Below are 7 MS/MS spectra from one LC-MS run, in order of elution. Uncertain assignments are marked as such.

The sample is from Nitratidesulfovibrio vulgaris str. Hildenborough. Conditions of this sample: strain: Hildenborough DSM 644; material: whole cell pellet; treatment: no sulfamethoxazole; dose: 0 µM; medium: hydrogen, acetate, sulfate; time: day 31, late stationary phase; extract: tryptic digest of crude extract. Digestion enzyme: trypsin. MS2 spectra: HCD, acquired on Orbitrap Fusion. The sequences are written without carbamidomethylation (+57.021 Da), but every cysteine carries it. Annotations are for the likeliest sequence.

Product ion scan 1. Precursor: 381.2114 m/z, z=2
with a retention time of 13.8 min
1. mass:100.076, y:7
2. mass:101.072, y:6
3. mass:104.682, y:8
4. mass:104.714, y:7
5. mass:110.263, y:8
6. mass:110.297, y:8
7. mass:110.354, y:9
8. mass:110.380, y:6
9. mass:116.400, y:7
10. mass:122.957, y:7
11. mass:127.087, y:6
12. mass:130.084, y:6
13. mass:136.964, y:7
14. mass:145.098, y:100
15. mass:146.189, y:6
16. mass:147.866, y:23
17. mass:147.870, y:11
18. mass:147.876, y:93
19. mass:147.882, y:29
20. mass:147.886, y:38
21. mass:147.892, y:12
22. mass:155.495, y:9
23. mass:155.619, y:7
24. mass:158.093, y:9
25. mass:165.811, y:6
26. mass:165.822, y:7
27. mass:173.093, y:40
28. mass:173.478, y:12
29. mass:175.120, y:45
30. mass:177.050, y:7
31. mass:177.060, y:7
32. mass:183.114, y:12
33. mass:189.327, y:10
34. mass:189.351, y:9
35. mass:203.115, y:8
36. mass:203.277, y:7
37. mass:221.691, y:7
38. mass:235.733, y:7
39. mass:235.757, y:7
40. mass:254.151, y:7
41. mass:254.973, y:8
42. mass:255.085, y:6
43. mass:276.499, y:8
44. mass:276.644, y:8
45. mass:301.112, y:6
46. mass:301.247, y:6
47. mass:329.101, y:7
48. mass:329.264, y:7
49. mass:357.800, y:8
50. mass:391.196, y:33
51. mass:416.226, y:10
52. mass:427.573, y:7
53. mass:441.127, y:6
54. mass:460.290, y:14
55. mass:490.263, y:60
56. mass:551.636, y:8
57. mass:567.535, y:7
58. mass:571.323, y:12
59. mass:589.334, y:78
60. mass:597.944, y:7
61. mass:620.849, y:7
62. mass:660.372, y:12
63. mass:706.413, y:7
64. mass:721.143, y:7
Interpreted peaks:
145.10  a(2)
158.09  y(1)-NH3
173.09  b(2)
175.12  y(1)
254.15  b(3)-H2O
391.20  y(3)
490.26  y(4)
571.32  y(5)-H2O
589.33  y(5)
ID: ATVVSER (50%); else other (50%)
Observed mass: 760.408 Da

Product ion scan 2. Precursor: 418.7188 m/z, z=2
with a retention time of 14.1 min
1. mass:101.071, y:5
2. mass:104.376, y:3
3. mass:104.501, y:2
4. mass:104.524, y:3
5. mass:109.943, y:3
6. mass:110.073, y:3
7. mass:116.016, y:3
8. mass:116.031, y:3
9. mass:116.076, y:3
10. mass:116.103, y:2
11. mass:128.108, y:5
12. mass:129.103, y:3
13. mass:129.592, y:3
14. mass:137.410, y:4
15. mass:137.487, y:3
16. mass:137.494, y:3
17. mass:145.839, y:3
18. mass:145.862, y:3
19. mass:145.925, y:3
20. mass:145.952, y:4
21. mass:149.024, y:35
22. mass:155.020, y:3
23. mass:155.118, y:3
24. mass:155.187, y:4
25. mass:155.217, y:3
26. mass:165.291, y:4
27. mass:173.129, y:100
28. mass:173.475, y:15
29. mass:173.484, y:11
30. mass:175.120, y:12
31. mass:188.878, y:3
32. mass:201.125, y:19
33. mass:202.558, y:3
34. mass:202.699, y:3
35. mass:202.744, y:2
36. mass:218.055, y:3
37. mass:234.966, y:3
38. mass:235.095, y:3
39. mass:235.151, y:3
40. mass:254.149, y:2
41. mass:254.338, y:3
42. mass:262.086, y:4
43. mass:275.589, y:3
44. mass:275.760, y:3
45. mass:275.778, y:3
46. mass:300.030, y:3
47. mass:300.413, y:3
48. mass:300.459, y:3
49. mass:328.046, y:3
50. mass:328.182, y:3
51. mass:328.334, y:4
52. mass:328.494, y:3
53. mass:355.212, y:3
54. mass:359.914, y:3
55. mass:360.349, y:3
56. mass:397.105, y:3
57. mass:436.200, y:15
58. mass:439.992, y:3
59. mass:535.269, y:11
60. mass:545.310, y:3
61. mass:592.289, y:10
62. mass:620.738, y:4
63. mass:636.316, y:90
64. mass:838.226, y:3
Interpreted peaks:
173.13  a(2)
175.12  y(1)
201.13  b(2)
262.09  internal CT
436.20  y(3)
535.27  y(4)
636.32  y(5)
ID: TVTVCTR (35%); else other (65%)
Observed mass: 835.423 Da

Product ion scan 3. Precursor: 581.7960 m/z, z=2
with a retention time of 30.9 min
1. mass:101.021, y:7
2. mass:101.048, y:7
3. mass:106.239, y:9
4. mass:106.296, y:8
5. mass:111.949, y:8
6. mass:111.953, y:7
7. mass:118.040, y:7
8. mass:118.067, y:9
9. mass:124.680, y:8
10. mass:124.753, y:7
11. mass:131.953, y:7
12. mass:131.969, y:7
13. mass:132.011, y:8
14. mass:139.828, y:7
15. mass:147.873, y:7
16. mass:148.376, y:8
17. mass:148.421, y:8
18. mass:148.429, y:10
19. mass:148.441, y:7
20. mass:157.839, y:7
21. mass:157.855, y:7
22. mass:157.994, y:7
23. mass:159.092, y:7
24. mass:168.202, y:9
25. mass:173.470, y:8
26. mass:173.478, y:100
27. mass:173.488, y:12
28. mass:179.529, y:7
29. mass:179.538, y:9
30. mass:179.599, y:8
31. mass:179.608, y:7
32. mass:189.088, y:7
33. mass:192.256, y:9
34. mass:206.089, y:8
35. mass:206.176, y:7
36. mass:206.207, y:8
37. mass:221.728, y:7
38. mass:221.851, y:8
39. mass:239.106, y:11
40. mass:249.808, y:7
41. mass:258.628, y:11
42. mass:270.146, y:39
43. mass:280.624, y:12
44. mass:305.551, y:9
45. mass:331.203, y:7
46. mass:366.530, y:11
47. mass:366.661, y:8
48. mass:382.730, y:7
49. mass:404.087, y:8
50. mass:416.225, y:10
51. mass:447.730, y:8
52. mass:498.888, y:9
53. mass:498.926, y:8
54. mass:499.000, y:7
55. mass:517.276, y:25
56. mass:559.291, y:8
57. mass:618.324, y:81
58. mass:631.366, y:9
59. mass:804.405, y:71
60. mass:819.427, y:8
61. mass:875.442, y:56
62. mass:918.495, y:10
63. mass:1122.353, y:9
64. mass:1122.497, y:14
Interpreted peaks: none
ID: not identified
Observed mass: 1161.577 Da

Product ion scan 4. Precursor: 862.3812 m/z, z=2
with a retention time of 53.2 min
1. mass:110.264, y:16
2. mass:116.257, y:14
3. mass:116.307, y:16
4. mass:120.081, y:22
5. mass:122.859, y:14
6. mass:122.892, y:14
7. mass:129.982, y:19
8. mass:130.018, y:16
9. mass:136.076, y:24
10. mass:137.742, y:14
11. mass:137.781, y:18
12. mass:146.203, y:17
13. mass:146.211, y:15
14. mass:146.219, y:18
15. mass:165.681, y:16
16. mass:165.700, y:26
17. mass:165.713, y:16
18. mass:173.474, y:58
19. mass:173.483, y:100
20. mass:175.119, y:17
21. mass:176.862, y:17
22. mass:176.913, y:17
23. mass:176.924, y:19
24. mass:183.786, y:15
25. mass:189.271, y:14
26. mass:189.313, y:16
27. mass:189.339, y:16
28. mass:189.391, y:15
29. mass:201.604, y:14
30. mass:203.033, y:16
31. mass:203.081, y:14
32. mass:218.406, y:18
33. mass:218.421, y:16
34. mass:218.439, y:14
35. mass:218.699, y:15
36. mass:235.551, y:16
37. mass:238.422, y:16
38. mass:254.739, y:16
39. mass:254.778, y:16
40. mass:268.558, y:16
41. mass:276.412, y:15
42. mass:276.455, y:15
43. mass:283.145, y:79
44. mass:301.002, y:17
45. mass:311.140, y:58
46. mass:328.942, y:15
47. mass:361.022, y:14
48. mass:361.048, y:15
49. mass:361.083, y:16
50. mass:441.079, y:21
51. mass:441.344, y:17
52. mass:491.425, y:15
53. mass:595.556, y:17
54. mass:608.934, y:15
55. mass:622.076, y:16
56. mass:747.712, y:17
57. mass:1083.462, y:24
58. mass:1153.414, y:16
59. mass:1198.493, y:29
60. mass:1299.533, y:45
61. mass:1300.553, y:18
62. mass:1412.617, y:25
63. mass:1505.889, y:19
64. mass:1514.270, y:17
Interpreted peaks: none
ID: no confident match
Observed mass: 1722.748 Da

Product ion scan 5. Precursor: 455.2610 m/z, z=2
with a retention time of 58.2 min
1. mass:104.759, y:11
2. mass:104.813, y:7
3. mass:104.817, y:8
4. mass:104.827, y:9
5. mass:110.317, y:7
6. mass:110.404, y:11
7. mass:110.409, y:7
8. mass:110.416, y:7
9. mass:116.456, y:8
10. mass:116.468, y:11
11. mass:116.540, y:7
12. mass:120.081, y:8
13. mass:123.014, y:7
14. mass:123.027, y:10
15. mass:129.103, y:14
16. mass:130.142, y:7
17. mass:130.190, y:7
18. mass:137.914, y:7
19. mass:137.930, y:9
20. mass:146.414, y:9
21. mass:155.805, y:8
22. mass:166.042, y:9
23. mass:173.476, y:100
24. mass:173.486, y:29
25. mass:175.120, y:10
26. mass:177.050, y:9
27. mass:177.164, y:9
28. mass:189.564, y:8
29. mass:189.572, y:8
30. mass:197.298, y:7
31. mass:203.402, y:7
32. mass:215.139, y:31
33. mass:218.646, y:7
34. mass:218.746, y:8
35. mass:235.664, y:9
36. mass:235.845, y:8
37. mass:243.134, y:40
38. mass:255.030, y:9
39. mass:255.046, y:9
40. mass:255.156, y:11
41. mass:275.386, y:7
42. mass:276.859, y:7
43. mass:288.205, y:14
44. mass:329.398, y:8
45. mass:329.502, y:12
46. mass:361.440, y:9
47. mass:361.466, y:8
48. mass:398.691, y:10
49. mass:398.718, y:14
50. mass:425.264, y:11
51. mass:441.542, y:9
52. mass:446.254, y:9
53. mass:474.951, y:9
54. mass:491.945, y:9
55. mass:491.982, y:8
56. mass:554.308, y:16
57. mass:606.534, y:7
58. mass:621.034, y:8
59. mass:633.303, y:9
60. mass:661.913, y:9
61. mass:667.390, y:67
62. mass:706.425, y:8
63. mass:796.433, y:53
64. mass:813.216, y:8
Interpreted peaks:
175.12  y(1)
215.14  a(2)
243.13  b(2)
288.21  y(2)
398.72  y(6)²⁺
425.26  y(3)
446.25  prec-H2O²⁺
554.31  y(4)
667.39  y(5)
796.43  y(6)
ID: IELEHLR (95%)
Chemical formula: C40H68N12O12; Precursor error: -0.6 ppm; Bonds covered: 6 of 6; Protein's organism: Nitratidesulfovibrio vulgaris; Observed mass: 908.507 Da

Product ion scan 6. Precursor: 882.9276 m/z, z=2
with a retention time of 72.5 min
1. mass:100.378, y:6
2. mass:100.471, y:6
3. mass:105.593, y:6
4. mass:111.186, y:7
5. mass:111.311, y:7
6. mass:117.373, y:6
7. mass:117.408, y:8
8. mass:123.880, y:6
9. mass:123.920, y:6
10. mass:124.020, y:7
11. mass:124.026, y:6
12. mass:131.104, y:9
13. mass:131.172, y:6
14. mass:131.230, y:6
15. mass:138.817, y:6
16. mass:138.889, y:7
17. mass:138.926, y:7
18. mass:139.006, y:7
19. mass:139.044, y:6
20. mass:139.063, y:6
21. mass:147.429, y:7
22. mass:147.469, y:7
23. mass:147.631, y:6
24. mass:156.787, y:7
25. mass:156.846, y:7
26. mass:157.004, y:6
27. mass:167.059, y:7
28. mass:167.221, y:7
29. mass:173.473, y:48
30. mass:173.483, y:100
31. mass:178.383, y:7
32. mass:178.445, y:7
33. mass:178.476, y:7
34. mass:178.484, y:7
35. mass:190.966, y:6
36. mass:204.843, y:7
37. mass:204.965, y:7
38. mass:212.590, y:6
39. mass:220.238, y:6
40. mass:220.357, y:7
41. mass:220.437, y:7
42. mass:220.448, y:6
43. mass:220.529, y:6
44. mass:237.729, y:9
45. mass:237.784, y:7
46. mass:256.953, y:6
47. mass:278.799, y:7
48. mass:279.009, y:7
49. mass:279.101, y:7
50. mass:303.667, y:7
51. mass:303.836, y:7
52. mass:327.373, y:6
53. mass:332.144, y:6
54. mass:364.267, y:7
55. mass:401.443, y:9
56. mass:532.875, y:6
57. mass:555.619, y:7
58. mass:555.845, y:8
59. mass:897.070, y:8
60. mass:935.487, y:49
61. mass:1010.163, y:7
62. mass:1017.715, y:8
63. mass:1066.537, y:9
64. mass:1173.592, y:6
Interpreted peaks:
935.49  y(9)
1066.54  y(10)
ID: GVADQDLMPGGLSVYDK (60%); else other (40%)
Observed mass: 1763.841 Da

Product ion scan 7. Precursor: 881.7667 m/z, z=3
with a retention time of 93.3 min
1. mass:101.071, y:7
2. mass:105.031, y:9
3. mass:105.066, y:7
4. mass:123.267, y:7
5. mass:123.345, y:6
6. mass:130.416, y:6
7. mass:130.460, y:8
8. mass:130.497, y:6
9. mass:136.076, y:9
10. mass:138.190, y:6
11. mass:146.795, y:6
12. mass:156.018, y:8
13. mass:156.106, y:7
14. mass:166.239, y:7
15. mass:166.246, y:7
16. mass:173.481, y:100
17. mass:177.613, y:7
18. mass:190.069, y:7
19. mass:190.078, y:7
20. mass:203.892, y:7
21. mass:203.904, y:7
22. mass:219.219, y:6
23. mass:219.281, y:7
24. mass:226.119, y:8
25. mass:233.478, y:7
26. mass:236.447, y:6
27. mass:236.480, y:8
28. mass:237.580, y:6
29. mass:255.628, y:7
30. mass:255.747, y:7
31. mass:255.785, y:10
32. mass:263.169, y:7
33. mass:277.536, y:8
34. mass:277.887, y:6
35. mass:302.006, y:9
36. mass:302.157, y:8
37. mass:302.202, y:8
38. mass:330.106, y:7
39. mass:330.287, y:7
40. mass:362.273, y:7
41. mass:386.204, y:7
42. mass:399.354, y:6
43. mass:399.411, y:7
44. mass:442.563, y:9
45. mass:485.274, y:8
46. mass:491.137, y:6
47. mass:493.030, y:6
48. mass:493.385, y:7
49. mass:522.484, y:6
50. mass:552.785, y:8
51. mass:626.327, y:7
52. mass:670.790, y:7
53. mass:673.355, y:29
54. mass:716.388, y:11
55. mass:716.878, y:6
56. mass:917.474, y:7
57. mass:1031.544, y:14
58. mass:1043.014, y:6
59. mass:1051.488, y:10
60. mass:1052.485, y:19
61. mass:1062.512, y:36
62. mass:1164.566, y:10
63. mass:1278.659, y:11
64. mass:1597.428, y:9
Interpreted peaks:
101.07  immonium Q
136.08  immonium Y
386.20  b(4)
485.27  b(5)
673.36  y(6)
917.47  b(9)
1062.51  y(9)
ID: GSQLVFDGITTAYVEPEYPNSIDK (60%); else other (40%)
Observed mass: 2642.278 Da